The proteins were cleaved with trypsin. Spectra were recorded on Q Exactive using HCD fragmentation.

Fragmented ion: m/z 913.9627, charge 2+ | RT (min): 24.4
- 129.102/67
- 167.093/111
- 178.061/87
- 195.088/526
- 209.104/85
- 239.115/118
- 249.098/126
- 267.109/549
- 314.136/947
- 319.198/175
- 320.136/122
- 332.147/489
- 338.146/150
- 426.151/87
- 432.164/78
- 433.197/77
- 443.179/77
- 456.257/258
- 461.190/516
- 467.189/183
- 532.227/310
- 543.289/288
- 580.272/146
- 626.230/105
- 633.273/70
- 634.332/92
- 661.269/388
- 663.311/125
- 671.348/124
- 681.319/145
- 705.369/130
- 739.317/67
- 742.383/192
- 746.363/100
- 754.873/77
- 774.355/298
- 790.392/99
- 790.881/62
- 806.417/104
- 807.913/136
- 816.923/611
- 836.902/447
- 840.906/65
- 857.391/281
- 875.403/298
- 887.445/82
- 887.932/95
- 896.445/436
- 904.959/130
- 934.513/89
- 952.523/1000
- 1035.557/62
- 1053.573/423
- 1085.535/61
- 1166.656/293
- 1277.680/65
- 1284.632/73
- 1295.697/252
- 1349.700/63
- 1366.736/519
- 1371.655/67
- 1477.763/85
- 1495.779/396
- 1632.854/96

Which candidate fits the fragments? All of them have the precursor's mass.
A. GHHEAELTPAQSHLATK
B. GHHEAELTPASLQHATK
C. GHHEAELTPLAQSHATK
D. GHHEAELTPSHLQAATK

GHHEAELTPLAQSHATK, listed as C. The b and y ions that match come to 19 for A, 21 for B, 24 for C and 19 for D.

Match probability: 99%
Fragment assignments: y1-H2O 129.10; a2 167.09; b2 195.09; HA internal 209.10; HE-CO internal 239.12; HE-H2O internal 249.10; HE internal 267.11; b3-H2O 314.14; y3 319.20; HEA-H2O internal 320.14; b3 332.15; HEA internal 338.15; a4 433.20; b4-H2O 443.18; y4 456.26; b4 461.19; HEAE internal 467.19; b5 532.23; y5 543.29; a6 633.27; PLAQSH internal 634.33; b6 661.27; y6 671.35; y7 742.38; a7 746.36; b14++ 754.87; b7 774.36; b15++ 790.39; y15-H2O++ 807.91; y15++ 816.92; b16++ 840.91; b8-H2O 857.39; b8 875.40; parent-H2O++ 904.96; y9-H2O 934.51; y9 952.52; y10-H2O 1035.56; y10 1053.57; b10 1085.54; y11 1166.66; y12-H2O 1277.68; b12 1284.63; y12 1295.70; y13-NH3 1349.70; y13 1366.74; y14-H2O 1477.76; y14 1495.78